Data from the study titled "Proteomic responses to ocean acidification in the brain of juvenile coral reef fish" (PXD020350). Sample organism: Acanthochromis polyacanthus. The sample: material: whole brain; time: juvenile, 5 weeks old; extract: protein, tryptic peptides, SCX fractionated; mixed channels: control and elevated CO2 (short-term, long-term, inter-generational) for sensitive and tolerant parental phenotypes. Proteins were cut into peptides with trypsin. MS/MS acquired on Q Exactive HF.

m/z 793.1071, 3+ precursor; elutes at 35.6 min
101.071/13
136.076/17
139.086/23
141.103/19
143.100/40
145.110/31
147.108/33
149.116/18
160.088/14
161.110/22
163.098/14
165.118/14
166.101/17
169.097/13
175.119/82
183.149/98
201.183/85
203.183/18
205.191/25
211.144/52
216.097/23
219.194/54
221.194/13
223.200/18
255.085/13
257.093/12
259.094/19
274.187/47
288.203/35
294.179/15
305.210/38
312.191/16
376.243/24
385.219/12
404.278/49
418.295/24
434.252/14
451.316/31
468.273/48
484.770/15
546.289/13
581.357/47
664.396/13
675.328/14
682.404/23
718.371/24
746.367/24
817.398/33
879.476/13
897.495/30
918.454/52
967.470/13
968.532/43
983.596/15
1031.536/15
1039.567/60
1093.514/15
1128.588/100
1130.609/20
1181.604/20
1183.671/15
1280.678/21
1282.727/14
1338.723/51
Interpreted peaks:
101.071 imm Q
136.076 imm Y
175.119 y1
288.203 y2
294.179 internal-PLT-H2O
305.210 intact tag
312.191 internal-PLT
468.273 b1
546.289 y4
581.357 b2
664.396 b3-H2O
675.328 y5
682.404 b3
746.367 y6
817.398 y7
879.476 b5-H2O
897.495 b5
918.454 y8
968.532 b6
1031.536 y9
1039.567 b7
1128.588 y10
1338.723 y12
Proposed sequence: (+304.21)-YLTSQAAPLPLTAAEEELR
Reliability: probable
Modifications: an iTRAQ 8-plex tag on the N-terminus
Elemental formula: C99[13C]7H173N26[15N]O34
Error: +6.4 ppm
Intensity explained: 43%
Bond coverage: 15 of 18
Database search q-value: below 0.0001
From protein: Twinfilin-1 (A0A3Q1F0B6)
Taxon: Acanthochromis polyacanthus
Neutral mass: 2376.299 Da